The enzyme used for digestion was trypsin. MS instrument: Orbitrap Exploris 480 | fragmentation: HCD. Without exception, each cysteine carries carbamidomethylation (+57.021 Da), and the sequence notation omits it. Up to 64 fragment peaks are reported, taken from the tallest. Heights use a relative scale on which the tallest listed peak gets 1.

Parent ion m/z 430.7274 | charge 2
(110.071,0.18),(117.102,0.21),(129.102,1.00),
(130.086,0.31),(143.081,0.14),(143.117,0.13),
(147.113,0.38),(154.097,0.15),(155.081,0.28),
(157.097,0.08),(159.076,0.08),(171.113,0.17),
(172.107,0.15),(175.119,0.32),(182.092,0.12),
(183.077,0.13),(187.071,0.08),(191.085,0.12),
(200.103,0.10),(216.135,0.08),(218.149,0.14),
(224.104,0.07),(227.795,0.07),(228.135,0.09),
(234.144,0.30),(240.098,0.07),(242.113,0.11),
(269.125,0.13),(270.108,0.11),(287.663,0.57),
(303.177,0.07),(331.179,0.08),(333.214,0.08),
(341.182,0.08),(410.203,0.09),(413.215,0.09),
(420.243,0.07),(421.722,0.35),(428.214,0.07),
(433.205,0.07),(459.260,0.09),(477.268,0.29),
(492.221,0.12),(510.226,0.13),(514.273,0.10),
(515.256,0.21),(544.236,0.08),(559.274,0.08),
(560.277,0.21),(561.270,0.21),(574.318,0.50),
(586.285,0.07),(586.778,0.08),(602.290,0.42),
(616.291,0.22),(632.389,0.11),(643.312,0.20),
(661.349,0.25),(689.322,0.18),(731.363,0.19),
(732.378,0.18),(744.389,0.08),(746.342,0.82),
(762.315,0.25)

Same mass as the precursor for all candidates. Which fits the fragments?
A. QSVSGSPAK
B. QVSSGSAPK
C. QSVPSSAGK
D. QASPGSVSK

D: QASPGSVSK. Looking at matched b and y ions, we get 5 for A, 4 for B, 3 for C and 11 for D.

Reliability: 99%
Labelled peaks:
129.10 → y1-H2O
287.66 → y6++
574.32 → y6
147.11 → y1
421.72 → precursor-H2O++
130.09 → y1-NH3
234.14 → y2
477.27 → y5
661.35 → y7
732.38 → y8
172.11 → a2
269.13 → b3-H2O
183.08 → b2-NH3
510.23 → b6-H2O
182.09 → b2-H2O
270.11 → b3-NH3
242.11 → int. SPG
200.10 → b2
459.26 → y5-H2O
333.21 → y3
341.18 → int. PGSV
216.14 → y2-H2O
331.18 → y7++
420.24 → y4
428.21 → int. PGSVS
224.10 → int. SPG-H2O